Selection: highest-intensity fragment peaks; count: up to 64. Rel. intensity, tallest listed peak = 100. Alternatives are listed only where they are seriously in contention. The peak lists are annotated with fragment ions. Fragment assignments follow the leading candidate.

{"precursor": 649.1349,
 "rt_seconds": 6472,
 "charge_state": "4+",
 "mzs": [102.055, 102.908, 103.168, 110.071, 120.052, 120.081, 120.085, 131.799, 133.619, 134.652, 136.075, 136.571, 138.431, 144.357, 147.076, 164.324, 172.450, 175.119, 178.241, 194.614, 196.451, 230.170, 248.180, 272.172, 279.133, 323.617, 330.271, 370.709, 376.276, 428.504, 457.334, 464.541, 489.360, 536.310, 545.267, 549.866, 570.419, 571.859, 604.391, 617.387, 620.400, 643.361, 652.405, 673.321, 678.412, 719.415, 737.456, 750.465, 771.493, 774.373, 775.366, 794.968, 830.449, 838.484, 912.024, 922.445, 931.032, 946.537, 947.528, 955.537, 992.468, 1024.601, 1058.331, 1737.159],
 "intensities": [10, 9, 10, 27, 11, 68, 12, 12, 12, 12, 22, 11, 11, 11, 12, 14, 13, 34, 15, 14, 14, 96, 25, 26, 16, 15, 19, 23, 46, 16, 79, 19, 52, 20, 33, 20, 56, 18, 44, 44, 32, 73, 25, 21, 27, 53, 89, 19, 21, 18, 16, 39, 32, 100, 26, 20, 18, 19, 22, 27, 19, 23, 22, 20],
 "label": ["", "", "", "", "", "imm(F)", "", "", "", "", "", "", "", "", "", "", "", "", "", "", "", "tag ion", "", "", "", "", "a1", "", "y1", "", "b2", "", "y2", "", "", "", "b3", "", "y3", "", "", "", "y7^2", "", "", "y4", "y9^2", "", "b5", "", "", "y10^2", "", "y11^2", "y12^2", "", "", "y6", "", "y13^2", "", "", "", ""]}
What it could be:
  K(+229.16)VLNSFSDGLK(+229.16)NIDDLK(+229.16) [99%]
Calculated mass: 2592.5095 Da
Explained intensity: 48%
Cleavages seen: 13 of 16
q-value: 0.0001
Measured neutral mass: 2592.510 Da
Order not shown by the fragments: K1-V2, G9-L10, N12-I13

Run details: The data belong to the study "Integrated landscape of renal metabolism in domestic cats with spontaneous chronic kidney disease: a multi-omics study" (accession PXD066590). Material from Felis catus was analysed. Experimental condition: material: kidney medulla. For digestion, trypsin was used. Spectra were acquired on Orbitrap Fusion Lumos.